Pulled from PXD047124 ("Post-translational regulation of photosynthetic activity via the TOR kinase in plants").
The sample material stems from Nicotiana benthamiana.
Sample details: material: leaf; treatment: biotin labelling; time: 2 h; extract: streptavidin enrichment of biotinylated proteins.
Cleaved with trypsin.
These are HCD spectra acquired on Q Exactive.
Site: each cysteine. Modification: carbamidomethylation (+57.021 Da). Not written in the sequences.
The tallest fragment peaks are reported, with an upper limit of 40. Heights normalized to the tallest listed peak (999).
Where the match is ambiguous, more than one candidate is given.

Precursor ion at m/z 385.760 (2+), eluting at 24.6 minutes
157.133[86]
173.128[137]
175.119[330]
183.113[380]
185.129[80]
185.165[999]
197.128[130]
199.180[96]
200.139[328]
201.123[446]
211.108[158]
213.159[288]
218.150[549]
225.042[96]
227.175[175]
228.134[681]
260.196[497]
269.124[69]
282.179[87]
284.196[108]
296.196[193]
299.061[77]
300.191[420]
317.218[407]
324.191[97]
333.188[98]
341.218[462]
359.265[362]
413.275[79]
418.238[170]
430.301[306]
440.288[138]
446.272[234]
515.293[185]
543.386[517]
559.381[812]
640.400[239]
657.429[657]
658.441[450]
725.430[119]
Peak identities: int LV-CO = 185.165 | int IL-CO = 199.180 | a2 = 200.139 | y2-NH3 = 201.123 | b2-NH3 = 211.108 | int LV = 213.159 | y2 = 218.150 | int IL = 227.175 | b2 = 228.134 | int LVA = 284.196 | y3-NH3 = 300.191 | y3 = 317.218 | b3-NH3 = 324.191 | b3 = 341.218 | y4-NH3 = 413.275 | y4 = 430.301 | int NILV = 440.288 | y5 = 543.386 | y6-NH3 = 640.400 | y6 = 657.429
Sequences that fit: {"INILVAK": "99%"}
Formula: C36H67N9O9
Backbone bonds with an ion: 5 of 6
Neutral mass: 769.505 Da